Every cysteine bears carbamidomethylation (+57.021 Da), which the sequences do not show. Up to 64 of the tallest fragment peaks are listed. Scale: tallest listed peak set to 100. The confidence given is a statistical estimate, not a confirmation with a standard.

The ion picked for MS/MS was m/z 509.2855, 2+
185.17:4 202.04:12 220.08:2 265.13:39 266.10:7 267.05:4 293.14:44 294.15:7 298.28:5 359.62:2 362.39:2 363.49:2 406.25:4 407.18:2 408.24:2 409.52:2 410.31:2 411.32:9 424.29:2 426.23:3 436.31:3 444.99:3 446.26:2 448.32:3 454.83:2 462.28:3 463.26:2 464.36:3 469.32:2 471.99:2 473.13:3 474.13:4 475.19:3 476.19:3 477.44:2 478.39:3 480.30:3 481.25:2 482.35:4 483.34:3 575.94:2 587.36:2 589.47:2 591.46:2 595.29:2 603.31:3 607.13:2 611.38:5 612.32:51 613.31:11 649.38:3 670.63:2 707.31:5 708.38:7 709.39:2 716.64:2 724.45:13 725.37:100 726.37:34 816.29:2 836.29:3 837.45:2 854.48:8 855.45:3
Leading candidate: YEINSLIR[Label:13C(6)15N(4)] (99%)
Formula: C39[13C]6H74N8[15N]4O14
Calculated mass: 1016.5530 Da
Matched intensity: 65%
Protein: Versican core protein (VCAN, P13611)
Location: 3315-3322
Taxon: Homo sapiens
Assignments: y1 (185.17), a2 (265.13), b2 (293.14), y2 (298.28), b3 (406.25), y3 (411.32), y4-H2O (480.30), y5 (612.32), y5 isotope (613.31), y6 (725.37), y6 isotope (726.37), y7 (854.48), y7 isotope (855.45)

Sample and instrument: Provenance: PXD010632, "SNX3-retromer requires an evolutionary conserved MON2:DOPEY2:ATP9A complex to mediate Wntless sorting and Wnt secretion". The specimen is from Homo sapiens. Sample details: strain: RPE-1; material: cell lysate; extract: GFP nanotrap immunoprecipitation; silac channels: GFP (light), GFP-SNX3 (medium), GFP-SNX12 (heavy). Digestion of the proteins employed trypsin. The instrument was LTQ Orbitrap Velos, and the fragmentation method was CID. The fragment scans are low resolution (about ±0.5 m/z).